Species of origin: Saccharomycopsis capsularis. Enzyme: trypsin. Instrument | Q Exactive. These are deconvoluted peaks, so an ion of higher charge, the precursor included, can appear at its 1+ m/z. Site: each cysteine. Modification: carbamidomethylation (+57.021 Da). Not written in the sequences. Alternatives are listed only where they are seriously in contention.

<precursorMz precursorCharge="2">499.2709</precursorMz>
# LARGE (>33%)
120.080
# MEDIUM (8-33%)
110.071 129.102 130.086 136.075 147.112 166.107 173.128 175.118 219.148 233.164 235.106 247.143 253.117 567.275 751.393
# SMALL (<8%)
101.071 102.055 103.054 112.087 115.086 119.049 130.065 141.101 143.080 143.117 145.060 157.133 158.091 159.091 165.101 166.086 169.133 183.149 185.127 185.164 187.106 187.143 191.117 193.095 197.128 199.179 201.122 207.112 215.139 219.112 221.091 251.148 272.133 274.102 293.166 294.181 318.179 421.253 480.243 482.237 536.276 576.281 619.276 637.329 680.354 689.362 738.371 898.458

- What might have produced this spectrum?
    VFALSGEFK, confident

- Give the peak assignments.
  m/z 120.08: imm. F
m/z 219.15: a(2)
m/z 129.10: y(1)-H2O
m/z 247.14: b(2)
m/z 751.39: y(7)
m/z 173.13: int. LS-CO
m/z 147.11: y(1)
m/z 130.09: y(1)-NH3
m/z 567.28: y(5)
m/z 294.18: y(2)
m/z 157.13: int. AL-CO
m/z 201.12: int. LS
m/z 102.06: imm. E
m/z 680.35: y(6)
m/z 274.10: int. SGE
m/z 191.12: int. FA-CO
m/z 185.13: int. AL
m/z 480.24: y(4)
m/z 318.18: b(3)
m/z 898.46: y(8)
m/z 219.11: int. FA
m/z 145.06: int. SG

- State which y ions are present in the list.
  y1, y2, y4, y5, y6, y7 and y8.